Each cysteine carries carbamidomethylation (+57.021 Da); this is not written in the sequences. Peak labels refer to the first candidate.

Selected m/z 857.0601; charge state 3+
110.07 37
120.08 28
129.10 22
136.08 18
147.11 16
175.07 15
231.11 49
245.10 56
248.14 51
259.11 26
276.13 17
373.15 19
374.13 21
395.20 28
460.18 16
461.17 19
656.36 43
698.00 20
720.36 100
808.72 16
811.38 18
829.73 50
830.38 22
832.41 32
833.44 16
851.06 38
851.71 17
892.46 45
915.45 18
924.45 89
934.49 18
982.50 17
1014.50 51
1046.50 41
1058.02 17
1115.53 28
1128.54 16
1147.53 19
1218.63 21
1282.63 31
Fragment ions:
- y(6), 720.36
- y(17)^2, 924.45
- int. PM(+15.99), 245.10
- a(2), 248.14
- y(19)-64^2, 1014.50
- y(17)-64^2, 892.46
- y(6)-64, 656.36
- y(19)^2, 1046.50
- precursor-18^3, 851.06
- imm(H), 110.07
- y(15)^2, 832.41
- y(12), 1282.63
- y(21)-64^2, 1115.53
- imm(F), 120.08
- y(3), 395.20
- b(2)-17, 259.11
- y(1)-18, 129.10
- b(3)-17, 374.13
- y(12)-64, 1218.63
- y(21)^2, 1147.53
- b(4)-17, 461.17
- b(3)-18, 373.15
- y(8), 934.49
- y(17)-18^2, 915.45
- b(2), 276.13
- y(7), 833.44
- b(4)-18, 460.18
- y(1), 147.11
Match: QFDSPM(+15.99)PSPFHGGSFTLPLDTM(+15.99)K [90%]
Molecular formula: C115H169N27O36S2 | Calculated mass: 2568.1665 Da | Intensity explained: 77% | Bonds covered: 10 of 22 | Source protein: Microtubule-associated protein 2 (Map2, P20357) | Taxon: Mus musculus | Observed mass: 2568.158 Da

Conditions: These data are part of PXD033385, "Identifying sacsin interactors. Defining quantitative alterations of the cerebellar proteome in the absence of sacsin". Species in the dataset: Homo sapiens and Mus musculus. Protease: trypsin. Method used for fragmentation: HCD.